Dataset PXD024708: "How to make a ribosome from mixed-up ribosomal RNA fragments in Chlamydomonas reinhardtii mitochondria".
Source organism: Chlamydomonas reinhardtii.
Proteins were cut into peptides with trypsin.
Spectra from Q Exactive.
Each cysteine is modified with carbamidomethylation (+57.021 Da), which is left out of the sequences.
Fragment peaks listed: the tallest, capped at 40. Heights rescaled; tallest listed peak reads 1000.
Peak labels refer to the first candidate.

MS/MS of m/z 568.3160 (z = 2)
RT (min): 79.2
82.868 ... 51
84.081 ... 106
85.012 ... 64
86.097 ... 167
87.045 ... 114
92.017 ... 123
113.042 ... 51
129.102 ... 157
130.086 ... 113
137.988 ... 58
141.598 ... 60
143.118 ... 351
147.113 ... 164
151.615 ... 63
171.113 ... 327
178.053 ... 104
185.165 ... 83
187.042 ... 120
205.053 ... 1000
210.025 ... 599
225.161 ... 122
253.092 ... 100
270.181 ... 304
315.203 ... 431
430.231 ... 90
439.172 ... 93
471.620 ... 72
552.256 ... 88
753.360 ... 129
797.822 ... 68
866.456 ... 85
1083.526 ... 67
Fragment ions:
y3: 315.203
a2: 143.118
b2: 171.113
b3: 270.181
immonium L/I: 86.097
y1: 147.113
y1-H2O: 129.102
y1-NH3: 130.086
immonium K-NH3: 84.081
int(WHD): 439.172
y4: 430.231
int(LWHD): 552.256
y7: 866.456
Putative peptide: GLVLWHDPAK, confident
Molecular formula: C54H82N14O13; Monoisotopic mass: 1134.6186 Da; Mass error: -1.0 ppm; Intensity explained: 45%; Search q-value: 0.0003; Order taken from the database: G1-L2, L4-H6, P8-A9